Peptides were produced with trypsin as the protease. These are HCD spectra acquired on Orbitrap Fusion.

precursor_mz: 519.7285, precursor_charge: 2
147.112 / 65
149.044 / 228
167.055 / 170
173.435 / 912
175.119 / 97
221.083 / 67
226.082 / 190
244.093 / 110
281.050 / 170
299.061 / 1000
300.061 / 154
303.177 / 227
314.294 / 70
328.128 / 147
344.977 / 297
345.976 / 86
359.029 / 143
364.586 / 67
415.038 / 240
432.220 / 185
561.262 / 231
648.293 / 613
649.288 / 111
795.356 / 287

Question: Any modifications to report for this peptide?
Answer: Negative.

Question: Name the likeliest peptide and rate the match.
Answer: ENFSEEQR [0.99]

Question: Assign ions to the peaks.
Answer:
648.293: y(5)
795.356: y(6)
561.262: y(4)
303.177: y(2)
226.082: b(2)-H2O
432.220: y(3)
244.093: b(2)
175.119: y(1)